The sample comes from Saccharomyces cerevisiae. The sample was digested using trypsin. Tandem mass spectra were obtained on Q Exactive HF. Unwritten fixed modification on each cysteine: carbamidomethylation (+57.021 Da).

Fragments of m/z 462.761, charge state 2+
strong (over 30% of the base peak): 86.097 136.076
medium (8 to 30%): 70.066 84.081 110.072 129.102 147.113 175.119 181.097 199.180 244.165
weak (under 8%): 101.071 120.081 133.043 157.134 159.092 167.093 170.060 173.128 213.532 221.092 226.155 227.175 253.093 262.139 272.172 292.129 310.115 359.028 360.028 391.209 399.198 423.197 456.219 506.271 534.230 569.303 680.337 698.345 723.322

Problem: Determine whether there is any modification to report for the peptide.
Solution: Modifications to report: none.

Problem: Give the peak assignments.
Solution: immonium K-NH3 at 84.081 | immonium L/I at 86.097 | immonium H at 110.072 | y1-H2O at 129.102 | y1 at 147.113 | a2 at 199.180 | b2 at 227.175 | int HD at 253.093 | y2 at 262.139 | int GHD at 310.115 | y3 at 399.198 | int LGHD at 423.197 | y4 at 456.219 | y5 at 569.303 | y6-H2O at 680.337 | y6 at 698.345

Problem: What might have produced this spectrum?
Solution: IIELGHDK
How sure: 99%

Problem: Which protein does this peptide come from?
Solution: Prefoldin subunit 2 (GIM4, P40005), residues 26 to 33.

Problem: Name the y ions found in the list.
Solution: y1, y2, y3, y4, y5 and y6.

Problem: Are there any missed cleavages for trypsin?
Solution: None present.